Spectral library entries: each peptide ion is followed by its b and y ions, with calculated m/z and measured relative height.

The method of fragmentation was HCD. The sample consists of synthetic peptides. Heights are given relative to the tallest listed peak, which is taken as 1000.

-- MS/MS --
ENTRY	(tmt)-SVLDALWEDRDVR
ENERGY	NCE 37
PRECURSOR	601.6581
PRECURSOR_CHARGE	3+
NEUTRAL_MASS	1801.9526
idx	mass/charge	Relative	ion
1	175.119	190	y(1)
2	273.161	120	y(4)^2
3	274.187	1000	y(2)
4	317.202	50	b(1)
5	330.675	70	y(5)^2
6	389.214	20	y(3)
7	416.271	70	b(2)
8	488.236	10	y(7)^2
9	529.355	50	b(3)
10	545.315	20	y(4)
11	580.296	150	y(9)^2
12	644.382	350	b(4)
13	694.352	20	y(11)^2
14	707.880	40	b(10)^2
15	715.419	210	b(5)
16	743.886	10	y(12)^2
17	765.393	740	b(11)^2
18	789.385	10	y(6)
19	814.928	30	b(12)^2
20	828.503	130	b(6)
21	1014.582	20	b(7)
22	1143.625	20	b(8)
23	1258.652	30	b(9)

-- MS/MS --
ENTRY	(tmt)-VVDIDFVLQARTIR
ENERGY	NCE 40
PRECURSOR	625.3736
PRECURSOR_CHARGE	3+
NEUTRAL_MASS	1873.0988
idx	mass/charge	Relative	ion
1	175.119	680	y(1)
2	288.203	60	y(2)
3	329.239	210	b(1)
4	372.727	20	y(6)^2
5	389.251	60	y(3)
6	428.307	130	b(2)
7	429.269	20	y(7)^2
8	478.804	30	y(8)^2
9	543.334	620	b(3)
10	545.352	30	y(4)
11	552.338	540	y(9)^2
12	609.851	30	y(10)^2
13	616.389	40	y(5)
14	656.418	130	b(4)
15	666.393	300	y(11)^2
16	723.907	40	y(12)^2
17	743.435	40	b(11)^2
18	744.448	80	y(6)
19	771.445	1000	b(5)
20	773.441	130	y(13)^2
21	793.959	60	b(12)^2
22	850.501	60	b(13)^2
23	857.532	90	y(7)
24	918.513	340	b(6)
25	956.600	30	y(8)
26	1017.582	100	b(7)
27	1103.668	40	y(9)
28	1218.695	40	y(10)

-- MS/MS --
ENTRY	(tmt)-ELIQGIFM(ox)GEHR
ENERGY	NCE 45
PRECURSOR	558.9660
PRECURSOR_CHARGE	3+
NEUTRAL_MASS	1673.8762
idx	mass/charge	Relative	ion
1	156.593	10	y(2)^2
2	175.119	310	y(1)
3	312.178	300	y(2)
4	323.142	20	y(5)^2
5	359.213	690	b(1)
6	441.220	20	y(3)
7	472.297	1000	b(2)
8	498.242	210	y(4)
9	585.381	490	b(3)
10	645.277	40	y(5)
11	713.440	220	b(4)
12	770.461	290	b(5)
13	792.346	30	y(6)
14	883.545	20	b(6)

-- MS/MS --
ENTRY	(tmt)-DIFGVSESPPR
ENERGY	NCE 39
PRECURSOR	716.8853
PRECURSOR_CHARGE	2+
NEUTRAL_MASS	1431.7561
idx	mass/charge	Relative	ion
1	175.119	170	y(1)
2	272.172	80	y(2)
3	345.197	1000	b(1)
4	369.224	360	y(3)
5	456.257	770	y(4)
6	458.281	410	b(2)
7	585.299	40	y(5)
8	605.350	240	b(3)
9	662.371	400	b(4)
10	672.331	120	y(6)
11	761.440	370	b(5)
12	771.400	40	y(7)
13	828.421	200	y(8)
14	848.472	170	b(6)
15	975.489	260	y(9)
16	977.514	250	b(7)
17	1064.546	200	b(8)
18	1088.573	330	y(10)
19	1258.652	30	b(10)

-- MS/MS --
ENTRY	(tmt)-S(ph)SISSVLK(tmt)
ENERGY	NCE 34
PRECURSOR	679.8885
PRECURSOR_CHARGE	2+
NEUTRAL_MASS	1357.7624
idx	mass/charge	Relative	ion
1	376.276	1000	y(1)
2	397.169	280	b(1)
3	484.201	40	b(2)
4	489.360	490	y(2)
5	588.428	170	y(3)
6	597.285	130	b(3)
7	675.460	220	y(4)
8	762.492	360	y(5)
9	875.576	120	y(6)
10	962.608	250	y(7)
11	983.501	30	b(7)

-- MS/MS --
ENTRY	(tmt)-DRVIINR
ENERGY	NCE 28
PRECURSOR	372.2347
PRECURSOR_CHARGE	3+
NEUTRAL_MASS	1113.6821
idx	mass/charge	Relative	ion
1	175.119	490	y(1)
2	201.627	50	y(3)^2
3	251.153	830	b(2)^2
4	258.169	40	y(4)^2
5	289.162	280	y(2)
6	300.687	120	b(3)^2
7	345.197	380	b(1)
8	357.229	440	b(4)^2
9	385.753	950	y(6)^2
10	402.246	1000	y(3)
11	413.771	360	b(5)^2
12	470.793	730	b(6)^2
13	515.330	470	y(4)
14	614.398	310	y(5)

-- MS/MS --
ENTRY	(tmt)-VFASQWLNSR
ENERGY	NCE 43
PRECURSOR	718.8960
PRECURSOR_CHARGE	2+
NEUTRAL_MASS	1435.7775
idx	mass/charge	Relative	ion
1	175.119	770	y(1)
2	262.151	230	y(2)
3	329.239	1000	b(1)
4	376.194	130	y(3)
5	476.307	540	b(2)
6	489.278	170	y(4)
7	547.344	560	b(3)
8	634.376	430	b(4)
9	675.357	150	y(5)
10	762.435	710	b(5)
11	890.448	160	y(7)
12	948.514	130	b(6)
13	961.485	190	y(8)
14	1061.598	80	b(7)
15	1108.553	360	y(9)
16	1262.673	70	b(9)

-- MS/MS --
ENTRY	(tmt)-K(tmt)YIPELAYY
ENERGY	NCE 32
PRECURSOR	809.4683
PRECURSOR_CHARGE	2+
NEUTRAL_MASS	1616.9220
idx	mass/charge	Relative	ion
1	182.081	30	y(1)
2	345.145	120	y(2)
3	480.818	10	b(4)^2
4	545.339	710	b(5)^2
5	587.428	80	b(1)
6	601.881	760	b(6)^2
7	637.400	1000	b(7)^2
8	718.931	140	b(8)^2
9	750.491	170	b(2)
10	755.361	30	y(6)
11	863.576	310	b(3)
12	1089.671	120	b(5)
13	1202.755	90	b(6)
14	1273.792	120	b(7)